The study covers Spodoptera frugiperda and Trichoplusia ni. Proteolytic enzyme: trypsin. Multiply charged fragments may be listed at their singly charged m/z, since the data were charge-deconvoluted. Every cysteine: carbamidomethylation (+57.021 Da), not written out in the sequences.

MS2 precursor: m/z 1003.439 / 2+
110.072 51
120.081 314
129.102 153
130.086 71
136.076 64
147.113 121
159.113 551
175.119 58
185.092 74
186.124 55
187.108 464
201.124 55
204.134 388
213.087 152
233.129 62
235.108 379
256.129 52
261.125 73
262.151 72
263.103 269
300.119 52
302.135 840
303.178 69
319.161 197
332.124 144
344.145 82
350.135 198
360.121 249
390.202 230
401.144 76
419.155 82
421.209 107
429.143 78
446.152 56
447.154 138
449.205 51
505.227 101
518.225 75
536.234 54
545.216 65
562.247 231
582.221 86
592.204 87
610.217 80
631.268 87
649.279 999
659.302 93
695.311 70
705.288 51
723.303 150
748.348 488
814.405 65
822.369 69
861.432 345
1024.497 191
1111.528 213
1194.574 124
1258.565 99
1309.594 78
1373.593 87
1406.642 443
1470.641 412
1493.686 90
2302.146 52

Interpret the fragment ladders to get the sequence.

For precursor m/z 1003.439 and charge 2+: neutral mass 2004.863 Da.

Reading from the C-terminal end, the y series starts at water plus a proton (19.018):
y1 147.113: +128.095 = K
y2 204.134: +57.021 = G
y3 319.161: +115.027 = D
y4 390.202: +71.041 = A
y5 505.227: +115.025 = D
y6 562.247: +57.020 = G
y7 649.279: +87.032 = S
y8 748.348: +99.069 = V
y9 861.432: +113.084 = L/I
y10 1024.497: +163.065 = Y
y11 1111.528: +87.031 = S
y12 1258.565: +147.037 = M(+15.99)
y13 1373.593: +115.028 = D
y14 1470.641: +97.048 = P
End of the y ladder to MH+: 535.23 = an unresolved gap

For the b series, read from the N-terminus and start from a proton (1.007):
b2 187.108: +186.101 = possibly S + V (order not shown)
b3 302.135: +115.027 = D
b4 449.205: +147.070 = F
b5 536.234: +87.029 = S

Reading, N- to C-terminus: (186.101 Da)DFSPDM(+15.99)SYLVSGDADGK (unresolved stretches are given as masses). I and L are not distinguished.

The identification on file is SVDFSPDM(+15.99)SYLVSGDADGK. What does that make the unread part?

186.101 = SV (calculated 186.100)
Whole peptide: calculated 2004.862 Da, measured 2004.863.

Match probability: 99%
Assignments: 120.08 is immonium F, 129.10 is y1-H2O, 130.09 is y1-NH3, 136.08 is immonium Y, 147.11 is y1, 159.11 is a2, 185.09 is int. SP, 186.12 is y2-H2O, 187.11 is b2, 204.13 is y2, 213.09 is int. PD, 235.11 is int. FS, 263.10 is int. DF, 300.12 is int. SPD, 302.14 is b3, 319.16 is y3, 332.12 is int. DFS-H2O, 350.14 is int. DFS, 360.12 is int. PDM(+15.99), 390.20 is y4, 421.21 is a4, 447.15 is int. SPDM(+15.99), 449.21 is b4, 505.23 is y5, 518.23 is b5-H2O, 536.23 is b5, 545.22 is y6-NH3, 562.25 is y6, 610.22 is int. PDM(+15.99)SY, 631.27 is y7-H2O, 649.28 is y7, 723.30 is int. PDM(+15.99)SYL, 748.35 is y8, 861.43 is y9, 1024.50 is y10, 1111.53 is y11, 1258.57 is y12, 1309.59 is y13-CH4SO, 1373.59 is y13, 1406.64 is y14-CH4SO, 1470.64 is y14, 1493.69 is y15-CH4SO